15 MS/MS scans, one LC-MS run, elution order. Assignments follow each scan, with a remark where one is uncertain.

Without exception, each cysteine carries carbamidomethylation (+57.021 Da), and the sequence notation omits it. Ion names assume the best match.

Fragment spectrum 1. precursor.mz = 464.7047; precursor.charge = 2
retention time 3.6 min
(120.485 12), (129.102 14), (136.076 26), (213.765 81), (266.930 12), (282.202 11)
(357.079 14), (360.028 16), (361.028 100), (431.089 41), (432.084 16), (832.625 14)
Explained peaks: y1-18 (129.102)
ID: KCCEGFK
ID confidence: 40%
Other contenders: none

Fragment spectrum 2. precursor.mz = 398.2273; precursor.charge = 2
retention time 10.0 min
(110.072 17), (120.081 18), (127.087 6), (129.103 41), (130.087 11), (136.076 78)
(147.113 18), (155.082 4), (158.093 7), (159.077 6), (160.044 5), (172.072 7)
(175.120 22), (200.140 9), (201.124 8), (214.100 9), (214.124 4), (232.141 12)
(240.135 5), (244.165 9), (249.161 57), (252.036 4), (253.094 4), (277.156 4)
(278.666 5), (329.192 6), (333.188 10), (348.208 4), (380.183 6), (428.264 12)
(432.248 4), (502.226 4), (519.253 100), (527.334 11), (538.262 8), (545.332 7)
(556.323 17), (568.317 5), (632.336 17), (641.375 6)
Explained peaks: y1 (175.120), y2 (232.141), y3 (329.192), y4 (428.264), y5 (556.323), y5^2 (278.666), b3 (240.135), y1-17 (158.093)
ID: AAPQVPGR
ID confidence: 70%
Other contenders: none

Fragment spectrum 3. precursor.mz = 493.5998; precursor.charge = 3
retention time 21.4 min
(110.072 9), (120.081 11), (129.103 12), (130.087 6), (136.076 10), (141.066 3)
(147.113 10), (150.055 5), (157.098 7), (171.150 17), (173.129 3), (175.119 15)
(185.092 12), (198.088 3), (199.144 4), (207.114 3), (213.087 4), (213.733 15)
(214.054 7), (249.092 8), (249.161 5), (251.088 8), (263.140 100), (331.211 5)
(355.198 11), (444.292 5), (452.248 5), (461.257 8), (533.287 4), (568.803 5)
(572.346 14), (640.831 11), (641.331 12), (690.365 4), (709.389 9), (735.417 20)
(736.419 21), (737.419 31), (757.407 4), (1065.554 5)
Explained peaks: y1 (147.113), y10 (1065.554), y10^2 (533.287), y11^2 (568.803), y13^2 (640.831), y14^2 (690.365), b2 (199.144), y1-18 (129.103), y1-17 (130.087), a2 (171.150), imm. Y (136.076), y13^2 isotope (641.331)
ID: VVGSAGGDDKVAYLK
ID confidence: 90%
Other contenders: none
Mods: none
Elemental formula: C65H107N17O22
Intensity explained: 22%
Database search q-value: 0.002
Order taken from the database: G3-S4, G6-L14

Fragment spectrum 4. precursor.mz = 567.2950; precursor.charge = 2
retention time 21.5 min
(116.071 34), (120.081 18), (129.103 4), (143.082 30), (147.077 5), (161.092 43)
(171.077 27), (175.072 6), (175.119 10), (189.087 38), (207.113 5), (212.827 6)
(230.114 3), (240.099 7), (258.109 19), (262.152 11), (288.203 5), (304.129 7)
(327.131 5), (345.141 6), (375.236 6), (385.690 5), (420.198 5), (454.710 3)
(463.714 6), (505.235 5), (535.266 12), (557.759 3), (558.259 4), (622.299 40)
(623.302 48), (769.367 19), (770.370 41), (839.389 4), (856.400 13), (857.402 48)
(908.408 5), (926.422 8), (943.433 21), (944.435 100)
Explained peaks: nothing assigned
ID: not identified

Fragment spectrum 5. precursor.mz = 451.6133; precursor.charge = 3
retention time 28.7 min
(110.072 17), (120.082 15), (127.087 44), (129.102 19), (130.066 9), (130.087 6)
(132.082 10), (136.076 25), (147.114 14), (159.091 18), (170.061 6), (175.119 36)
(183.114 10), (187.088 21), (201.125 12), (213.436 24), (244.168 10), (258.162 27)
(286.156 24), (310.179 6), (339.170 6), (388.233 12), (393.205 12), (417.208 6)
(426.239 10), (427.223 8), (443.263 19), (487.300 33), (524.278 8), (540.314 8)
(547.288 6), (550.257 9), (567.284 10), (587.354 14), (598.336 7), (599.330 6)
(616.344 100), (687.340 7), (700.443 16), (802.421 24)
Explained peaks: y1 (147.114), y5 (587.354), y6 (700.443), b4 (443.263), b5 (540.314), y1-18 (129.102), y1-17 (130.087), b4-17 (426.239)
ID: KTVNPLIAQQIK
ID confidence: 90%
Other contenders: none
Mods: none
Elemental formula: C61H109N17O17
Intensity explained: 16%
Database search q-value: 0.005
Order taken from the database: K1-N4, A8-I11

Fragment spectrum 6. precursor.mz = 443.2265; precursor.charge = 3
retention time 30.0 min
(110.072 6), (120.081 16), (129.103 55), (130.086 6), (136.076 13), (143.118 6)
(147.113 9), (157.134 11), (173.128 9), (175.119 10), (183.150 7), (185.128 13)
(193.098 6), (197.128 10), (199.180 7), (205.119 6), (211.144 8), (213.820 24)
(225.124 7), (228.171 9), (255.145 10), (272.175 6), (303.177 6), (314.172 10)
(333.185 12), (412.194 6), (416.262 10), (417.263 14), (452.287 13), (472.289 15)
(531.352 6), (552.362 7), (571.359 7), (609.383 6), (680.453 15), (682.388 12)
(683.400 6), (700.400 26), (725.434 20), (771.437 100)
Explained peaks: nothing assigned
ID: no reliable match

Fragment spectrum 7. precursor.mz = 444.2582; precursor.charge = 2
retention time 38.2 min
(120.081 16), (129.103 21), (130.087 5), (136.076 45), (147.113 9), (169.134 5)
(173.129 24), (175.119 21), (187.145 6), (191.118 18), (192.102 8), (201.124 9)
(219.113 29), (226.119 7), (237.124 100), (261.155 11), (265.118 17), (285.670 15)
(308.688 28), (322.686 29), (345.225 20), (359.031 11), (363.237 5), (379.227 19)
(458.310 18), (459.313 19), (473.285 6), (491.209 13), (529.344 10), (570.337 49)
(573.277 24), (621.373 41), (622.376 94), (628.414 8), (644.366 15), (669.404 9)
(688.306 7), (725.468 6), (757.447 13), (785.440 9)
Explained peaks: y1 (175.119), y3 (345.225), y4 (473.285), y5 (570.337), y5^2 (285.670), y6 (669.404), b2 (219.113), a2 (191.118), imm. F (120.081)
ID: AFVPQLGR
ID confidence: 90%
Other contenders: none
Mods: none
Elemental formula: C41H66N12O10
Intensity explained: 22%
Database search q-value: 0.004
Order taken from the database: A1-F2, L6-G7

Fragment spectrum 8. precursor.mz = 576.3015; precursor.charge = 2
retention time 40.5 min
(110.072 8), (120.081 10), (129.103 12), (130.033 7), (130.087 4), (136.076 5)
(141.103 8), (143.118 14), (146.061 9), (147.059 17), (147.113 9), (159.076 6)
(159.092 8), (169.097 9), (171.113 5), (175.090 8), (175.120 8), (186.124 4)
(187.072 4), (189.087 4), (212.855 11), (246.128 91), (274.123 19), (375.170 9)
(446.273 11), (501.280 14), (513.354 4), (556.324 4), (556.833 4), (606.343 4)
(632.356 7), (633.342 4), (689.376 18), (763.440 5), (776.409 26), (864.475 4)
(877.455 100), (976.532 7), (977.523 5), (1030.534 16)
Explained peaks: y1 (147.113), y6 (763.440), y7 (864.475), b2 (187.072), y1-18 (129.103), y1-17 (130.087), a2 (159.076), imm. F (120.081)
ID: GETTLQVFEK
ID confidence: 75%
Other contenders: DALYGSTPLSK, 5%

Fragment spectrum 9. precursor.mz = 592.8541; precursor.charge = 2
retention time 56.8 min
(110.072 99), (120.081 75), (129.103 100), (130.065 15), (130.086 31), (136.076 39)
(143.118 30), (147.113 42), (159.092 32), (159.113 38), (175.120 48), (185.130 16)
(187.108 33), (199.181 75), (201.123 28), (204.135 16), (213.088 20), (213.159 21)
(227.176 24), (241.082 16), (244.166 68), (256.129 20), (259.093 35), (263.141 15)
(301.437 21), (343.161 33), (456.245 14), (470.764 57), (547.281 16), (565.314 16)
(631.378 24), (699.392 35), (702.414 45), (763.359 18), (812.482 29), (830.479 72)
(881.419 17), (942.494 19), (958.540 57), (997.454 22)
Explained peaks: y1 (175.120), y5 (631.378), y6 (702.414), y7 (830.479), y8 (958.540), b2 (227.176), y8-18^2 (470.764), a2 (199.181)
ID: LLQQAETLLR
ID confidence: 90%
Other contenders: none
Mods: none
Elemental formula: C52H93N15O16
Intensity explained: 28%
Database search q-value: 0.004
Order taken from the database: E6-L9

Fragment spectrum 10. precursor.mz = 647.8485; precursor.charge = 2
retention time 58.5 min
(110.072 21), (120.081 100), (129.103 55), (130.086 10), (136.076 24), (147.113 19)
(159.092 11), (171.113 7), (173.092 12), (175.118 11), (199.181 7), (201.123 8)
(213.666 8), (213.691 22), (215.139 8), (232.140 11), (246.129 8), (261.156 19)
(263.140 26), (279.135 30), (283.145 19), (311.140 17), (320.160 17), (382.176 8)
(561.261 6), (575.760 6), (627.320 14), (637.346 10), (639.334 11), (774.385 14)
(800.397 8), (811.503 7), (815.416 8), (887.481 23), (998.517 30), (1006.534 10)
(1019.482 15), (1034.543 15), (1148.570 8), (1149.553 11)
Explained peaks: y1 (147.113), y2 (261.156), b5 (627.320), b6 (774.385), b7 (887.481), b8 (1034.543), y1-18 (129.103), y1-17 (130.086), y8-18 (1006.534), precursor-17^2 (639.334), imm. F (120.081)
ID: RNNLEFLFNK
ID confidence: 90%
Other contenders: none
Mods: none
Elemental formula: C59H91N17O16
Intensity explained: 43%
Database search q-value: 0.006
Order taken from the database: R1-E5

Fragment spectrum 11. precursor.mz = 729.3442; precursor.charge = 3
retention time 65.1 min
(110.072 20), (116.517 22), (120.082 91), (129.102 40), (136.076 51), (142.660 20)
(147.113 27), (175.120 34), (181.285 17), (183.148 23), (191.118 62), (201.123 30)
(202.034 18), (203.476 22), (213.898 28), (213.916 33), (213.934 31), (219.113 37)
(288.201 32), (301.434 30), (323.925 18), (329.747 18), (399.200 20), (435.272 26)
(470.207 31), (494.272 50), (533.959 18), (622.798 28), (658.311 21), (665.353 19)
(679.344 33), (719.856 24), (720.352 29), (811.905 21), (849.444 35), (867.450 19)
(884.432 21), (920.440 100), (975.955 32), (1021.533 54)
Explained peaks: y1 (175.120), y2 (288.201), y3 (435.272), y5 (679.344), y7 (849.444), y9 (1021.533), y15^2 (811.905), y17^2 (920.440), b2 (219.113), y18-17^2 (975.955), a2 (191.118), imm. F (120.082)
ID: AFQGCTAADDKTAAVEDFLR
ID confidence: 90%
Other contenders: none
Mods: only the fixed ones
Elemental formula: C93H144N26O33S
Intensity explained: 43%
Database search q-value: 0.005
Order taken from the database: A1-F2, G4-C5, T6-K11, T12-A13, A14-V15, E16-D17

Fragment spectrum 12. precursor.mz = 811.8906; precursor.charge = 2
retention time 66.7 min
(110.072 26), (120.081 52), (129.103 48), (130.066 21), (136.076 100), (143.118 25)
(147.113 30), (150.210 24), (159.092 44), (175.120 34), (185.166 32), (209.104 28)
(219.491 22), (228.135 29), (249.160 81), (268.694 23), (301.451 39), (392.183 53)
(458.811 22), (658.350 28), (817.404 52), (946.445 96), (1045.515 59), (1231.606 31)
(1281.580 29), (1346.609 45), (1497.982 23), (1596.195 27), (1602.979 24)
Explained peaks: y1 (147.113), y7 (817.404), y8 (946.445), y9 (1045.515), y10 (1231.606), y11 (1346.609), b3 (392.183), y1-18 (129.103), a2 (249.160), NL internal (228.135), imm. Y (136.076), imm. W (159.092)
ID: IYDWVEANLDEQK
ID confidence: 95%
Other contenders: none
Mods: none
Elemental formula: C73H107N17O25
Intensity explained: 58%
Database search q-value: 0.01
Order taken from the database: I1-Y2, A7-Q12

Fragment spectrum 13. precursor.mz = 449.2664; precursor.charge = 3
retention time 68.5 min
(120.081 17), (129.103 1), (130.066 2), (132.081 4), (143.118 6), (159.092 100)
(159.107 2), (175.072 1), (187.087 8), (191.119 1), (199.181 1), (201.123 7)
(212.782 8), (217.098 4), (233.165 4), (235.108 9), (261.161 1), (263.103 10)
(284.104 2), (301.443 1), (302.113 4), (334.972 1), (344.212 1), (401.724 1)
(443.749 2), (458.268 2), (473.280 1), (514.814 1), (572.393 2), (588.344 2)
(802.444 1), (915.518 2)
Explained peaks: b2 (261.161), b7 (802.444), b8 (915.518), y1-18 (129.103), a2 (233.165), imm. F (120.081)
ID: FIINSVQLNGIK
ID confidence: 40%
Other contenders: none

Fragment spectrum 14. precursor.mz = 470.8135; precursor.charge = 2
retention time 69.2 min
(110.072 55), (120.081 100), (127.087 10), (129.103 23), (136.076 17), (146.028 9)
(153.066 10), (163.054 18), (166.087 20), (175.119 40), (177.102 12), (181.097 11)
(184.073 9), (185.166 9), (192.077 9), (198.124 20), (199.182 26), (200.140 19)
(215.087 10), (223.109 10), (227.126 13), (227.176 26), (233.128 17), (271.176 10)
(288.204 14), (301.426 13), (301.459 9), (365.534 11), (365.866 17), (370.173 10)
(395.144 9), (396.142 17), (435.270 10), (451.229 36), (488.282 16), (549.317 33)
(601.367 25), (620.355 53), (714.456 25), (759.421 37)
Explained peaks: y1 (175.119), y4 (488.282), y5 (601.367), y6 (714.456), b2 (227.176), a2 (199.182)
ID: LLILALER
ID confidence: 75%
Other contenders: none

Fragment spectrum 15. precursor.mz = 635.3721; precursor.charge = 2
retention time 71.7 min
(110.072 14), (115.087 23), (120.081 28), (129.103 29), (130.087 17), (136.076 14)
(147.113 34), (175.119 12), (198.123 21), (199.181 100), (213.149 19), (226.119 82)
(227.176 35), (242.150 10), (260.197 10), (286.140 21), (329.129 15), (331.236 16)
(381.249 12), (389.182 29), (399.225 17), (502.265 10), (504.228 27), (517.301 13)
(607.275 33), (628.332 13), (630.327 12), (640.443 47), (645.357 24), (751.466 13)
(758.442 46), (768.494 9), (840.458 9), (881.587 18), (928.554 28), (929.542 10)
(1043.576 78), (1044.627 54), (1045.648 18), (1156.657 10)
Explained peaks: y1 (147.113), y4 (517.301), y5 (645.357), y6 (758.442), y8 (928.554), y9 (1043.576), y10 (1156.657), b2 (227.176), b4 (399.225), y1-18 (129.103), y1-17 (130.087), y5-17 (628.332), a2 (199.181), IQ internal (242.150), LDG internal (286.140)
ID: LLDGLIQELQK
ID confidence: 95%
Other contenders: none
Mods: none
Elemental formula: C57H100N14O18
Intensity explained: 46%
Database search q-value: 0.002
Order taken from the database: E8-Q10

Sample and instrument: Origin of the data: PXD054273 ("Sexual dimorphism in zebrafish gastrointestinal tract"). Biological source: Danio rerio. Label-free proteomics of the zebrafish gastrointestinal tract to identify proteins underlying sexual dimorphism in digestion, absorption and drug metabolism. Sample details: material: gastrointestinal tract. The proteins underwent trypsin digestion. Instrument: Q Exactive HF (fragmentation by HCD).